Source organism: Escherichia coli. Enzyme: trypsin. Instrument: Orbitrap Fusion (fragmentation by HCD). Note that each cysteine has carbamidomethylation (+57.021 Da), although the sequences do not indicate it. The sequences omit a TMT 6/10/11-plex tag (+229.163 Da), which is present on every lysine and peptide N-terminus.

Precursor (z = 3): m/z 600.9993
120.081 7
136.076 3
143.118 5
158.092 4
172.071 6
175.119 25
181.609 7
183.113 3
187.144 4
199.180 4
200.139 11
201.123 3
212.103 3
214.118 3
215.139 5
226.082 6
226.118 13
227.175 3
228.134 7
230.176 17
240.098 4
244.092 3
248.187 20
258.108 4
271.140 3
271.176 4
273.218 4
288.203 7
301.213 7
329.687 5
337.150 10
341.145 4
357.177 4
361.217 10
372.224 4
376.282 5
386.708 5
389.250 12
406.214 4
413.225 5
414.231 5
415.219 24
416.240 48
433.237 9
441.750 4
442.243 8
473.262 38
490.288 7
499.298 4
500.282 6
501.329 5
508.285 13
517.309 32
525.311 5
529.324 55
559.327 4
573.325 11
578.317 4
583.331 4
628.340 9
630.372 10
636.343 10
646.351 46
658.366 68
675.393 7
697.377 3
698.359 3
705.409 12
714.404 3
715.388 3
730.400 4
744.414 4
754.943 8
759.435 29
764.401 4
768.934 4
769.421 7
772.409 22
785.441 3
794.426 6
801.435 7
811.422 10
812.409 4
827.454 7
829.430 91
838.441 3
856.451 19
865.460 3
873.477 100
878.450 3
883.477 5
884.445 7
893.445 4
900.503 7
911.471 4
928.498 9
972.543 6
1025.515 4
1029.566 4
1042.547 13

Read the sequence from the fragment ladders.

The uncharged mass of the precursor at m/z 600.9993 (3+) is 1799.976 Da.

y series from the C-terminal end, starting value H2O + H+ (19.018):
y1 175.119: +156.101 = R
y2 288.203: +113.084 = L/I
y3 389.250: +101.047 = T
y4 517.309: +128.059 = Q
y5 646.351: +129.042 = E
y6 759.435: +113.084 = L/I
y7 873.477: +114.042 = N
y8 972.543: +99.066 = V
y9 1029.566: +57.023 = G
Last y ion to MH+: 771.42 = residues left unassigned

b series, read from the N-terminus, starting from a proton (1.007):
b1 301.213: +300.206 = A with the terminal +229.16
b2 416.240: +115.027 = D
b3 529.324: +113.084 = L/I
b4 658.366: +129.042 = E
b5 772.409: +114.043 = N
b6 829.430: +57.021 = G
b7 928.498: +99.068 = V
b8 1042.547: +114.049 = N

Match: ADLENGVNLEQTIR, calculated mass 1799.958 Da. Caveat: nothing in these steps tells L from I.

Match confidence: 0.99
Ions assigned: 158.092 y1-NH3, 172.071 internal NG, 175.119 y1, 187.144 internal TI-CO, 200.139 internal NL-CO, 214.118 internal VN, 215.139 internal TI, 226.082 internal EN-H2O, 228.134 internal NL, 240.098 internal EQ-H2O, 244.092 internal EN, 258.108 internal EQ, 271.140 internal NGV, 271.176 y2-NH3, 288.203 y2, 301.213 b1, 357.177 internal LEN, 372.224 y3-NH3, 389.250 y3, 416.240 b2, 499.298 y4-H2O, 500.282 y4-NH3, 501.329 a3, 517.309 y4, 529.324 b3, 628.340 y5-H2O, 646.351 y5, 658.366 b4, 759.435 y6, 772.409 b5, 801.435 a6, 811.422 b6-H2O, 812.409 b6-NH3, 829.430 b6, 856.451 y7-NH3, 873.477 y7, 900.503 a7, 911.471 b7-NH3, 928.498 b7, 972.543 y8, 1025.515 b8-NH3, 1029.566 y9, 1042.547 b8